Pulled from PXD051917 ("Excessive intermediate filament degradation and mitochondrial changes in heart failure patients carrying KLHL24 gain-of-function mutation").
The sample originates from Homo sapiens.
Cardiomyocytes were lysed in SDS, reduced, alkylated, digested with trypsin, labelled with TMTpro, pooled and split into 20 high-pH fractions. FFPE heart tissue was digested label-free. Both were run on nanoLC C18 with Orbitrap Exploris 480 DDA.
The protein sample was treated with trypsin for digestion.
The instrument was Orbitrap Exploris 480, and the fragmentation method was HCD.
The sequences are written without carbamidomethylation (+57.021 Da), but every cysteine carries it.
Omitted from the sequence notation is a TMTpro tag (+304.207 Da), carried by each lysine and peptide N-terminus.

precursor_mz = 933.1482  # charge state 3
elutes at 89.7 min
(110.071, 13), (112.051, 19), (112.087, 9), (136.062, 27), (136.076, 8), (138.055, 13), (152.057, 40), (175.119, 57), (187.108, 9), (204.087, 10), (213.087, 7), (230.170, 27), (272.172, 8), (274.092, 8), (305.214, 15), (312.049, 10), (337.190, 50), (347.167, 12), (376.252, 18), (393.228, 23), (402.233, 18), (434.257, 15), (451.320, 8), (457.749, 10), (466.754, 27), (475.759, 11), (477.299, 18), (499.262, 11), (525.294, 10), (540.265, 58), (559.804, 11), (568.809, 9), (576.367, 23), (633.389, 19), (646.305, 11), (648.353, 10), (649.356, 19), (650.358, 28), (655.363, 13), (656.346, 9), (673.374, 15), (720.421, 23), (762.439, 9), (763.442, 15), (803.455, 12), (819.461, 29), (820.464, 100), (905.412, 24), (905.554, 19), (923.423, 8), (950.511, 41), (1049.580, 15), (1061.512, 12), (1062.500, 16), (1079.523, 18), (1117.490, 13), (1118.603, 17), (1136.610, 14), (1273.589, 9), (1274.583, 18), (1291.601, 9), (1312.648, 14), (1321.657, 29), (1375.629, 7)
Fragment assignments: 112.087 = immonium R-17, 136.076 = immonium Y, 175.119 = y1, 187.108 = VS internal, 213.087 = PD internal, 305.214 = tag ion, 337.190 = y6^2, 347.167 = y3, 376.252 = b1, 477.299 = b2, 540.265 = y10^2, 576.367 = b3, 633.389 = b4, 646.305 = y12^2, 655.363 = y6-18, 656.346 = y6-17, 673.374 = y6, 720.421 = b5, 803.455 = b6-18, 950.511 = b7, 1049.580 = b8, 1061.512 = y10-18, 1062.500 = y10-17, 1079.523 = y10, 1118.603 = b9-18, 1136.610 = b9, 1273.589 = y12-18, 1274.583 = y12-17, 1291.601 = y12, 1375.629 = y13-17
Match: ATVGSTEVSVAVTPDGYADAVRGDR
Confidence in the match: 99%
Competing matches: n/a
Calculated mass: 2796.4215 Da | Precursor error: +0.5 ppm | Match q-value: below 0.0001 | Measured neutral mass: 2796.423 Da